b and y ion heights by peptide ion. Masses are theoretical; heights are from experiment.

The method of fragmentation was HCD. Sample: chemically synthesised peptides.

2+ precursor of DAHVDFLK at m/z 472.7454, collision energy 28
147.113;340 "y1"
187.071;40 "b2"
260.197;70 "y2"
324.130;270 "b3"
379.713;999 "y6 2+"
407.265;150 "y3"
415.232;280 "y7 2+"
423.199;100 "b4"
522.292;130 "y4"
538.226;210 "b5"
621.361;320 "y5"
685.294;320 "b6"
758.420;130 "y6"
798.378;140 "b7"

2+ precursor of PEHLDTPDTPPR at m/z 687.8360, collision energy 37
175.119;180 "y1"
227.103;30 "b2"
272.172;30 "y2"
364.162;320 "b3"
369.224;290 "y3"
470.272;999 "y4"
477.246;30 "b4"
574.788;110 "y10 2+"
592.273;30 "b5"
682.352;280 "y6"
693.320;20 "b6"
783.400;460 "y7"
898.427;460 "y8"
1011.511;340 "y9"
1148.569;60 "y10"
1277.612;20 "y11"

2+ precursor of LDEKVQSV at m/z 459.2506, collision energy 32
118.086;624 "y1"
205.118;999 "y2"
229.118;874 "b2"
333.177;285 "y3"
358.161;214 "b3"
400.711;36 "b7 2+"
432.245;125 "y4"
486.256;125 "b4"
560.340;392 "y5"
585.324;339 "b5"
689.383;767 "y6"
713.383;178 "b6"
800.415;107 "b7"
804.410;999 "y7"

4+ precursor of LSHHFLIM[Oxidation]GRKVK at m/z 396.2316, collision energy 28
147.113;140 "y1"
201.123;60 "b2"
238.124;20 "b4 2+"
246.181;20 "y2"
311.658;50 "b5 2+"
338.182;40 "b3"
367.721;40 "y6 2+"
368.200;50 "b6 2+"
415.581;130 "y10 3+"
424.263;170 "y7 2+"
461.268;300 "y11 3+"
475.241;50 "b4"
479.271;30 "b12 3+"
480.805;130 "y8 2+"
490.278;999 "y12 3+"
554.339;270 "y9 2+"
587.399;40 "y5"
622.310;70 "b5"
622.868;559 "y10 2+"
734.434;50 "y6"
847.518;20 "y7"
960.602;30 "y8"

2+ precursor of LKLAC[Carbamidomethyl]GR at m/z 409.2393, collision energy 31
175.119;40 "y1"
232.140;20 "y2"
242.186;90 "b2"
352.697;180 "y6 2+"
355.270;40 "b3"
392.171;60 "y3"
463.208;340 "y4"
576.292;999 "y5"
704.387;70 "y6"

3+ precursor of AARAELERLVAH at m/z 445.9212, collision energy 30
143.081;20 "b2"
156.077;639 "y1"
227.114;90 "y2"
298.187;40 "y5 2+"
299.183;20 "b3"
326.182;20 "y3"
419.251;70 "y7 2+"
439.266;20 "y4"
449.249;110 "b8 2+"
483.772;10 "y8 2+"
499.262;90 "b5"
505.791;90 "b9 2+"
519.291;40 "y9 2+"
555.325;320 "b10 2+"
590.844;999 "b11 2+"
612.346;40 "b6"
741.389;30 "b7"

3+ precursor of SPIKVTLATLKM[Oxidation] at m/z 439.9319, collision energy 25
166.053;480 "y1"
185.092;170 "b2"
254.644;150 "y4 2+"
290.162;150 "y5 2+"
294.148;320 "y2"
298.176;60 "b3"
313.697;90 "b6 2+"
346.704;30 "y6 2+"
370.239;170 "b7 2+"
405.758;100 "b8 2+"
407.232;380 "y3"
426.271;50 "b4"
456.282;30 "b9 2+"
508.280;999 "y4"
510.810;90 "y9 2+"
525.340;90 "b5"
567.352;290 "y10 2+"
579.317;909 "y5"
615.878;120 "y11 2+"
626.387;509 "b6"
692.401;100 "y6"
739.471;310 "b7"
793.449;40 "y7"
810.508;110 "b8"
892.517;70 "y8"
911.556;20 "b9"

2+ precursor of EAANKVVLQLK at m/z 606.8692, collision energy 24
147.113;896 "y1"
201.087;207 "b2"
260.197;999 "y2"
388.255;276 "y3"
471.311;379 "y8 2+"
477.274;241 "b9 2+"
501.340;310 "y4"
506.829;517 "y9 2+"
542.348;517 "y10 2+"
600.408;517 "y5"
613.330;344 "b6"
699.476;655 "y6"
712.399;344 "b7"
825.483;207 "b8"
827.571;276 "y7"
941.614;276 "y8"
953.541;551 "b9"
1012.651;276 "y9"
1066.625;482 "b10"

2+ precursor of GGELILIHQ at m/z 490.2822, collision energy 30
115.050;30 "b2"
147.076;999 "y1"
244.093;100 "b3"
284.135;100 "y2"
357.177;50 "b4"
397.219;50 "y3"
470.261;20 "b5"
510.303;70 "y4"
623.388;60 "y5"
736.472;30 "y6"
833.488;310 "b8"

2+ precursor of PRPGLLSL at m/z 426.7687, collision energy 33
132.102;609 "y1"
219.134;749 "y2"
254.161;430 "b2"
317.705;80 "b6 2+"
361.221;70 "b7 2+"
408.235;130 "b4"
521.319;999 "b5"
599.376;50 "y6"
634.404;809 "b6"
721.436;290 "b7"

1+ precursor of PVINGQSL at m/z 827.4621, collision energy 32
132.102;30 "y1"
197.128;999 "b2"
219.134;80 "y2"
310.213;410 "b3"
347.193;80 "y3"
404.214;40 "y4"
424.255;410 "b4"
481.277;240 "b5"
518.257;130 "y5"
609.336;300 "b6"
631.341;160 "y6"
696.367;130 "b7"

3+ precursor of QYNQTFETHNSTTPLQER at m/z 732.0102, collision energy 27
175.119;133 "y1"
292.129;200 "b2"
321.682;266 "y5 2+"
406.172;200 "b3"
591.797;333 "y10 2+"
642.357;999 "y5"
706.842;400 "y12 2+"
743.405;333 "y6"
780.376;733 "y13 2+"
830.900;932 "y14 2+"
844.452;200 "y7"
894.929;200 "y15 2+"
931.484;333 "y8"
951.951;932 "y16 2+"
1045.527;400 "y9"